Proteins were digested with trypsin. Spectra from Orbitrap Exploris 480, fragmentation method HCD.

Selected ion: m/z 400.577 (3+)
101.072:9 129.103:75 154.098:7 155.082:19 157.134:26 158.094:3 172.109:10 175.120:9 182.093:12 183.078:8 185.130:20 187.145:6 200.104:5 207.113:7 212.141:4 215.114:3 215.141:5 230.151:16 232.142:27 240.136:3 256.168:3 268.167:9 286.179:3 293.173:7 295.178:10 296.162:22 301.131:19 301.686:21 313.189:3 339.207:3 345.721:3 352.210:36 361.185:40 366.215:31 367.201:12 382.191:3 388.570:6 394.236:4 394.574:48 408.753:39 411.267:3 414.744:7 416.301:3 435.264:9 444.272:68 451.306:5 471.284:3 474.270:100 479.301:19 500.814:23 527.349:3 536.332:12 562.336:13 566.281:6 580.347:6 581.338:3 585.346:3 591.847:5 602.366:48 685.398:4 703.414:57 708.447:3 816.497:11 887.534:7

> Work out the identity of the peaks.
- 101.072: a1
- 157.134: AL-CO internal
- 158.094: y1-NH3
- 172.109: a2
- 175.120: y1
- 182.093: b2-H2O
- 183.078: b2-NH3
- 185.130: AL internal
- 187.145: LT-CO internal
- 200.104: b2
- 212.141: TK-H2O internal
- 215.114: y2-NH3
- 215.141: LT internal
- 230.151: TK internal
- 232.142: y2
- 256.168: ALA internal
- 268.167: ALT-H2O internal
- 286.179: ALT internal
- 293.173: y5-NH3 2+
- 295.178: b3-H2O
- 296.162: b3-NH3
- 301.686: y5 2+
- 313.189: b3
- 352.210: y6 2+
- 361.185: y3
- 366.215: b4-H2O
- 367.201: b4-NH3
- 394.574: prec-H2O 3+
- 408.753: y7 2+
- 411.267: b8-H2O 2+
- 435.264: y8-H2O 2+
- 444.272: y8 2+
- 474.270: y4
- 479.301: b5-H2O
- 500.814: y9 2+
- 536.332: y10 2+
- 580.347: b6-H2O
- 581.338: b6-NH3
- 602.366: y5
- 685.398: y6-H2O
- 703.414: y6
- 708.447: b7-H2O
- 816.497: y7
- 887.534: y8

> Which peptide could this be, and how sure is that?
* QALALTKLEGR [99%]

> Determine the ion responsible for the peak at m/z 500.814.
That peak, m/z 500.814, is y9 2+: the last 9 residues (LALTKLEGR), charge 2+.

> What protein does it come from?
Small ribosomal subunit protein uS9 (rpsI, A0A4P6HSB2, Solidesulfovibrio carbinolicus), residues 50 to 60.

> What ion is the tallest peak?
m/z 474.270 corresponds to y4, i.e. the last 4 residues (LEGR), charge 1+.

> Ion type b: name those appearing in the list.
b2 and b3.